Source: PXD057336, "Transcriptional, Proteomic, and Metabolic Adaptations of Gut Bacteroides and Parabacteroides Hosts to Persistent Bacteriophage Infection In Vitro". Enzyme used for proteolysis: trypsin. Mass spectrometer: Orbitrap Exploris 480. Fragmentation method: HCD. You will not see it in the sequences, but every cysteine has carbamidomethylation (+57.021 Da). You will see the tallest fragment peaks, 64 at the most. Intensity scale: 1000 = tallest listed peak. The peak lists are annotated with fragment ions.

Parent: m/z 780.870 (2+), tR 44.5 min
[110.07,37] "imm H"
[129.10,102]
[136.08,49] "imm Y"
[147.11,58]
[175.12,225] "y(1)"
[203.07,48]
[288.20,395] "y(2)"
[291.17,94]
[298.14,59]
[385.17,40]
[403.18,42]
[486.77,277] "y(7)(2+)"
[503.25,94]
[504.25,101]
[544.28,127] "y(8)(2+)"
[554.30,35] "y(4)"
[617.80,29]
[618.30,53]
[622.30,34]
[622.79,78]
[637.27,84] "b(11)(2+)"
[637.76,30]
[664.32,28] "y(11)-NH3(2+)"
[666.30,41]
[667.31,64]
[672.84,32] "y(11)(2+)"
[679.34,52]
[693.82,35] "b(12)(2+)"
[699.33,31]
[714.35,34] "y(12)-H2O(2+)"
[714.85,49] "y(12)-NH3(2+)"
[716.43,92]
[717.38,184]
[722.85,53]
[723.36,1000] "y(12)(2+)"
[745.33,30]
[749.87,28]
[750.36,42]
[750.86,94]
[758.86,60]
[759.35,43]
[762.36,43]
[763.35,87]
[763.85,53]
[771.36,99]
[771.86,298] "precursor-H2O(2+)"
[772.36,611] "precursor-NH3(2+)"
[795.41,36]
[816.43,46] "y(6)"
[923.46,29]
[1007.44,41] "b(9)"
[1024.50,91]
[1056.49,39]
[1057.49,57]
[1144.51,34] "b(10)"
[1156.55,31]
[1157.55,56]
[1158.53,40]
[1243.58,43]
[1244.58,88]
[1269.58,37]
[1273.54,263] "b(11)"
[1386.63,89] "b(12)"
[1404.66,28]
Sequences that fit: {"DTGAEDRVYHELR": "almost certain, 99%"}
Mods: none; Molecular formula: C65H101N21O24; Intensity explained: 60%; Bond coverage: 9 of 12; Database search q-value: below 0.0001; Protein match: ATP synthase subunit delta (atpH, A0A4Q5HBQ8); Protein's organism: Bacteroides intestinalis; Precursor neutral mass: 1559.725 Da; Order not shown by the fragments: G3-E5, V8-Y9